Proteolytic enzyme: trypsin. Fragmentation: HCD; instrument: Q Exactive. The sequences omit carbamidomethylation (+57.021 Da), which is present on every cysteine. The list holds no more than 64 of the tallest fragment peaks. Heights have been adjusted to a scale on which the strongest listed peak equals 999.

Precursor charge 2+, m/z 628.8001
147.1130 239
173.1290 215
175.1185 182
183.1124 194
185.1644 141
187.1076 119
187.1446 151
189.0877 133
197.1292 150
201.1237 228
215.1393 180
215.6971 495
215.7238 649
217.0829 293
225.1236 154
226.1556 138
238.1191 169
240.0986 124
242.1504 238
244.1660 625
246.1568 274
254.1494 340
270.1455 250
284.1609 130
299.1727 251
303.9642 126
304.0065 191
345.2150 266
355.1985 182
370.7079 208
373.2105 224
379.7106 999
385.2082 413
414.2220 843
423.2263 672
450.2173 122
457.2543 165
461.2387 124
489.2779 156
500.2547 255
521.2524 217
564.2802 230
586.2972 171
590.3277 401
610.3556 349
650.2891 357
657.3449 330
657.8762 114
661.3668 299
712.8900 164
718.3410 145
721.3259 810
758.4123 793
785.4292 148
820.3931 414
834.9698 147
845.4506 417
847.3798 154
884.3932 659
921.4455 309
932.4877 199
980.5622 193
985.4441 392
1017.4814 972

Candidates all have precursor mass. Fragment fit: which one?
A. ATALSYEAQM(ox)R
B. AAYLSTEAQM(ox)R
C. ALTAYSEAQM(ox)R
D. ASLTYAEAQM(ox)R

Answer D: ASLTYAEAQM(ox)R.

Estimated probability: 0.99
Identified fragments: y6 721.33; y7 884.39; a3 244.17; y7-CH4SO 820.39; y8 985.44; y5 650.29; b3-H2O 254.15; y8-CH4SO 921.45; a4 345.22; b4 373.21; y4 521.25; b4-H2O 355.20; y1 175.12; y5-CH4SO 586.30; y4-CH4SO 457.25; b7-H2O 718.34; y3 450.22